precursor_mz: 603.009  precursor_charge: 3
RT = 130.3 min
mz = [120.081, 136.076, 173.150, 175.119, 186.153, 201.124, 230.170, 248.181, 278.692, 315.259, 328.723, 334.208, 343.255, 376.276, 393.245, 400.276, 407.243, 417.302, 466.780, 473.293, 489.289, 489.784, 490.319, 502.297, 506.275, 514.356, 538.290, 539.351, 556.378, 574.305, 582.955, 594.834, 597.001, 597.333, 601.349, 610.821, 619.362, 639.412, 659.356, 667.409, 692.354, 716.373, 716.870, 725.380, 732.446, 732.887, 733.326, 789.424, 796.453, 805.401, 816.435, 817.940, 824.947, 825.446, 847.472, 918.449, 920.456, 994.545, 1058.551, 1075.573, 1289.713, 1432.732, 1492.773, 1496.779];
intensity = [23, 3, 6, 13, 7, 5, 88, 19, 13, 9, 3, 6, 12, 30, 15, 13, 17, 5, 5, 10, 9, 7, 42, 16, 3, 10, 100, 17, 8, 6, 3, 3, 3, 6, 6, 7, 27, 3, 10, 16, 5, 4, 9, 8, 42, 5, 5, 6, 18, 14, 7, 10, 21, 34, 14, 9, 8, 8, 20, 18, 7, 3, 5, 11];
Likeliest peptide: (tmt)-LGRQEFDLENK(tmt) (confidence 0.99)
Mods: a TMT 6/10/11-plex tag on the N-terminus and a TMT 6/10/11-plex tag on K11
Formula: C74[13C]8H133N19[15N]2O24
Matched intensity: 66%
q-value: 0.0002
Organism: Homo sapiens
Residues the ladder does not order: Q4-E5
Ion assignments: Imm-F = 120.08, whole tag = 230.17, b3++ = 278.69, a1+ = 315.26, b4-NH3++ = 334.21, b1+ = 343.26, y1+ = 376.28, b2+ = 400.28, b5++ = 407.24, y2-NH3+ = 473.29, y2+ = 490.32, b7++ = 538.29, b3-NH3+ = 539.35, b3+ = 556.38, b8++ = 594.83, p-H2O+++ = 597.00, p-NH3+++ = 597.33, y3-H2O+ = 601.35, y3+ = 619.36, b9++ = 659.36, b4-NH3+ = 667.41, b10++ = 716.37, y4+ = 732.45, y10++ = 732.89, b5-NH3+ = 796.45, y5+ = 847.47, y6+ = 994.55, b7-NH3+ = 1058.55, b7+ = 1075.57

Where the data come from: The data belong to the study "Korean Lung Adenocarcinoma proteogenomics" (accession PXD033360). The biological material was derived from Homo sapiens. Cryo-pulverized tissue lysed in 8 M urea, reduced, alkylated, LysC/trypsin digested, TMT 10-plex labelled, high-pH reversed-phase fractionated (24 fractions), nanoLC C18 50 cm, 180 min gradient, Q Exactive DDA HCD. The sample: material: lung tissue; clinical group: never-smoker lung adenocarcinoma without EGFR or ALK alteration; extract: tryptic peptides, high-pH reversed-phase fraction, global proteome; fraction: 17. The proteins underwent trypsin digestion. Note that the data were acquired on Q Exactive with HCD fragmentation.